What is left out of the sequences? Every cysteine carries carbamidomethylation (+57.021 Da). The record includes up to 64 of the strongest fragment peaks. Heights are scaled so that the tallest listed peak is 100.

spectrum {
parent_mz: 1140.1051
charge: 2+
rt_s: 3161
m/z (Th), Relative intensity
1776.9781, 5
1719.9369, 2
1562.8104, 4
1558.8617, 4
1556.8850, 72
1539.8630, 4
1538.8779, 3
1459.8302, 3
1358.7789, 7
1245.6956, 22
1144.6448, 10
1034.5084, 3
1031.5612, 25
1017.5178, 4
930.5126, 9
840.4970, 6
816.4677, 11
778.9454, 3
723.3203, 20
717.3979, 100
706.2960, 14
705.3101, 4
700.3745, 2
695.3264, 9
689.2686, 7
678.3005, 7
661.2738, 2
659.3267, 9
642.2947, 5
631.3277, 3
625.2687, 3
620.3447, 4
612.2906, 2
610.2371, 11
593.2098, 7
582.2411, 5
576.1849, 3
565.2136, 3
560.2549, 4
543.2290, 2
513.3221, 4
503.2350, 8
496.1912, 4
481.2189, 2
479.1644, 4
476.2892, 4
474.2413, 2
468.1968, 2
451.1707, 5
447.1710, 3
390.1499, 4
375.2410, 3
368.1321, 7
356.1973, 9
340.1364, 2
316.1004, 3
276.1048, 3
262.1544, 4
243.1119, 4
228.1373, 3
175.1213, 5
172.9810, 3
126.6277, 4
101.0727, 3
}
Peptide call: INQM(ox)GYPTLTITNVPGSTLSR, 99%
PTMs: oxidation on M4 | Calculated monoisotopic mass: 2278.1627 Da | Precursor error: +14.4 ppm | Share of listed intensity explained: 80% | Cleavages seen: 18 of 20 | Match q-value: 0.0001 | Protein match: Glutamine--fructose-6-phosphate aminotransferase [isomerizing] (glmS, A0AAW9JYT9) | Protein positions: 362-382 | Taxon: Carnobacterium maltaromaticum | Residues whose order the peaks leave open: I1-N2, G16-S17
Peaks accounted for:
175.1213 y1
262.1544 y2
375.2410 y3
476.2892 y4
620.3447 y6
717.3979 y7
816.4677 y8
930.5126 y9
1031.5612 y10
1144.6448 y11
1245.6956 y12
1358.7789 y13
1459.8302 y14
1556.8850 y15
778.9454 y15^2+
1719.9369 y16
1776.9781 y17
228.1373 b2
356.1973 b3
503.2350 b4
560.2549 b5
723.3203 b6
1034.5084 b9
1562.8104 b14
700.3745 y7-17
1538.8779 y15-18
1539.8630 y15-17
543.2290 b5-17
659.3267 b6-64
705.3101 b6-18
706.2960 b6-17
695.3264 a6
243.1119 internal NQ
276.1048 internal QM(ox)
368.1321 internal M(ox)GY
390.1499 internal NQM(ox)
447.1710 internal NQM(ox)G
496.1912 internal QM(ox)GY
101.0727 immonium Q

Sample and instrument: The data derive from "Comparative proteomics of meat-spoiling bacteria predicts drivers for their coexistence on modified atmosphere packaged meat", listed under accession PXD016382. Recorded for this sample: material: bacterial cells; medium: meat simulation medium; time: exponential growth phase. The proteins were cleaved with trypsin. Which instrument and fragmentation? Q Exactive HF-X and HCD.